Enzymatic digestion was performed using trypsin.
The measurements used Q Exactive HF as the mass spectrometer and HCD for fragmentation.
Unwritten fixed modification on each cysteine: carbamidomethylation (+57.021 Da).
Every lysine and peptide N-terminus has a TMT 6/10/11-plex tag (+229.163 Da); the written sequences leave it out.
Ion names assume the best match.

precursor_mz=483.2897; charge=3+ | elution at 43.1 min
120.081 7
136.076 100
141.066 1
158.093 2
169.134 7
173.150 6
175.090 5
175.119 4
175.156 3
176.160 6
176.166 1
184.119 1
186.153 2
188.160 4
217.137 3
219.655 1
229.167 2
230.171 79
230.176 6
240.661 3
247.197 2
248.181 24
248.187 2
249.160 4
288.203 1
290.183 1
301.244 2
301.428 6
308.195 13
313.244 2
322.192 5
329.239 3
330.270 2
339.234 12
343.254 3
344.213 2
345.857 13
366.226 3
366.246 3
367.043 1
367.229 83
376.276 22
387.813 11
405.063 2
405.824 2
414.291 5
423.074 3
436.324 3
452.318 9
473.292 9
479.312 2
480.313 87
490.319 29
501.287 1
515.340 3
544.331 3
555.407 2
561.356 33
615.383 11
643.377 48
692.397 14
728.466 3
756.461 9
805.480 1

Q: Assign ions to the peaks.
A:
136.08  imm Y
184.12  b1(2+)
230.17  cleaved tag
240.66  b2(2+)
322.19  b3(2+)
339.23  a1
367.23  b1
376.28  y1
452.32  a2
473.29  y2-NH3
480.31  b2
490.32  y2
544.33  y3-NH3
561.36  y3
615.38  a3
643.38  b3
692.40  y4
728.47  a4
756.46  b4
805.48  y5

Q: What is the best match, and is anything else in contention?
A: HLYLMANK (near certain)

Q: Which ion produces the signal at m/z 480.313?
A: Assignment for m/z 480.313: b2, i.e. the first 2 residues (HL), charge 1+.

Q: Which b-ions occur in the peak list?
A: b1, b2, b3 and b4.

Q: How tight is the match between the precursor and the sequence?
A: Calc. m/z 483.2880, error +3.4 ppm.

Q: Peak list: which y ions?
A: y1, y2, y3, y4 and y5.